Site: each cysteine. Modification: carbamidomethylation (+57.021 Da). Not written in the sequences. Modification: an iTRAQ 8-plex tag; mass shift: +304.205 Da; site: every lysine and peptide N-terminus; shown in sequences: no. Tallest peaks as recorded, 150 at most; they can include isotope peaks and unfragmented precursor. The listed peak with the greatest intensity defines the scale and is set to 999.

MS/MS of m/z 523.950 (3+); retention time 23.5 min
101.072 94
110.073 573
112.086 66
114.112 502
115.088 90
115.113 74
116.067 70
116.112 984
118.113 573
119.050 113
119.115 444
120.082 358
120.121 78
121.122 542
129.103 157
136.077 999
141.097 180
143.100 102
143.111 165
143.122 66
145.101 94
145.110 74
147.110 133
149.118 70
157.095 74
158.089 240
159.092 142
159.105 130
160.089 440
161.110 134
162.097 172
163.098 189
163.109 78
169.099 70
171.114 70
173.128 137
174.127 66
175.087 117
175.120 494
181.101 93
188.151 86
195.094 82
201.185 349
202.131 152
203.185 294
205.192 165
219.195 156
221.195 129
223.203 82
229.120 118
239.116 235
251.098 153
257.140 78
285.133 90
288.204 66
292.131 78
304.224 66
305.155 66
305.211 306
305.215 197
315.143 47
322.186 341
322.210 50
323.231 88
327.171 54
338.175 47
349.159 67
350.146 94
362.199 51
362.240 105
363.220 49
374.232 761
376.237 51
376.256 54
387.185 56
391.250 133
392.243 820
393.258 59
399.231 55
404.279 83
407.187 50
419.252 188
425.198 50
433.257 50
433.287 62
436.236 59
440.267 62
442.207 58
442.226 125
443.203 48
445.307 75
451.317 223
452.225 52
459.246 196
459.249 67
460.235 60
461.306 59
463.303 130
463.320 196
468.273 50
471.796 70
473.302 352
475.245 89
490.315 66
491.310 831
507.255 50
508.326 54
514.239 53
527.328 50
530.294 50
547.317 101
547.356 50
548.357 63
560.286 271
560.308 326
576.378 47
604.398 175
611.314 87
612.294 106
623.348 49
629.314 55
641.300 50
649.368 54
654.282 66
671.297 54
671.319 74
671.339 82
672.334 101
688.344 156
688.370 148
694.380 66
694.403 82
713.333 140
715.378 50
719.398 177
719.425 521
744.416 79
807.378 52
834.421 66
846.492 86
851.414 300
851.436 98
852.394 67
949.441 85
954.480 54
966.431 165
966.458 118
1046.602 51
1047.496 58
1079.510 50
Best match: SVIDYQTHFR [highly likely, 90%]
Modifications: only the fixed ones; Chemical formula: C64[13C]7H108N19[15N]O20; Explained intensity: 46%; Bonds covered: 9 of 9; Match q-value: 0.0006; Protein: GOLD domain-containing protein (TMED7, A0ABI7Y1Z9); Location: 160-169; Measured neutral mass: 1568.828 Da; Stretches of unproven order: none
Explained peaks: 175.120 y1+ | 322.186 y2+ | 459.246 y3+ | 560.286 y4+ | 688.344 y5+ | 851.414 y6+ | 966.431 y7+ | 1079.510 y8+ | 392.243 b1+ | 491.310 b2+ | 604.398 b3+ | 719.425 b4+ | 158.089 y1-NH3+ | 305.155 y2-NH3+ | 442.226 y3-NH3+ | 671.319 y5-NH3+ | 473.302 b2-H2O+ | 463.320 a2+ | 514.239 int. QTHF | 101.072 imm(Q) | 110.073 imm(H) | 112.086 imm(R-NH3) | 136.077 imm(Y) | 305.211 cleaved tag | 114.112 tag reporter | 115.113 tag reporter | 116.112 tag reporter | 118.113 tag reporter | 119.115 tag reporter | 120.121 tag reporter | 121.122 tag reporter

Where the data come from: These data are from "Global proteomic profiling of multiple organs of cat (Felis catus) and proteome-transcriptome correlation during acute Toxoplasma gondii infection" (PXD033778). Species of origin: Felis catus. Recorded for this sample: time: 7 days post-infection. Digestion was done with trypsin. The mass spectrometer used for acquisition was TripleTOF 5600.